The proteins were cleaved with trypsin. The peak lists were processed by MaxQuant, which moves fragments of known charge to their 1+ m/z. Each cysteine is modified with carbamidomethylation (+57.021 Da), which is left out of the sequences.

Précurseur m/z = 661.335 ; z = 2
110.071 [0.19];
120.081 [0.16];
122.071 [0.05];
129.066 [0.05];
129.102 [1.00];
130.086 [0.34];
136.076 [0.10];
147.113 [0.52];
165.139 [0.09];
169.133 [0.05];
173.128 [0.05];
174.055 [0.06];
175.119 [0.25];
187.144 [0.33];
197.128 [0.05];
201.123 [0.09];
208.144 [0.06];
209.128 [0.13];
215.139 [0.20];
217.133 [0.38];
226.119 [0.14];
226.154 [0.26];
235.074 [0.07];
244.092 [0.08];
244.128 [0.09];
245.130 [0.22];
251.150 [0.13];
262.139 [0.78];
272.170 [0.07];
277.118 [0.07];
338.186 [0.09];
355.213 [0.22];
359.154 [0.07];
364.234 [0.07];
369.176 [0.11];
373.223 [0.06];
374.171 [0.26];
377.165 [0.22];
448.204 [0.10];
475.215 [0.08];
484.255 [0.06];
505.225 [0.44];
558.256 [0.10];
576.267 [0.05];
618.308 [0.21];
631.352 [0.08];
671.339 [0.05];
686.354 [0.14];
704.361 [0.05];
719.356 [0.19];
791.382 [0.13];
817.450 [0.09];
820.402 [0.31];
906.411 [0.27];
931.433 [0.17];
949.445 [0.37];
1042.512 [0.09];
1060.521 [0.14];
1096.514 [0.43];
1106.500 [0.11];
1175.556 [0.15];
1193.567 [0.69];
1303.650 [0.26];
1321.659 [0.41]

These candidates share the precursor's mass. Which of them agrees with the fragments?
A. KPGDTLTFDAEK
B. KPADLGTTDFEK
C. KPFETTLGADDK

It is C, KPFETTLGADDK.

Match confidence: confident, 99%
Fragment matches: 147.11 y1, 262.14 y2, 377.17 y3, 448.20 y4, 505.23 y5, 618.31 y6, 719.36 y7, 820.40 y8, 949.45 y9, 1096.51 y10, 1193.57 y11, 226.15 b2, 373.22 b3, 704.36 b6, 817.45 b7, 1060.52 b10, 1175.56 b11, 129.10 y1-H2O, 130.09 y1-NH3, 244.13 y2-H2O, 359.15 y3-H2O, 931.43 y9-H2O, 208.14 b2-H2O, 209.13 b2-NH3, 355.21 b3-H2O, 484.26 b4-H2O, 686.35 b6-H2O, 1042.51 b10-H2O, 1321.66 prec, 129.07 GA internal, 187.14 TL-CO internal, 197.13 TL-H2O internal, 215.14 TL internal, 217.13 PF-CO internal, 244.09 GAD internal, 245.13 PF internal, 277.12 FE internal, 374.17 PFE internal, 475.22 PFET internal, 576.27 PFETT internal, 120.08 Imm-F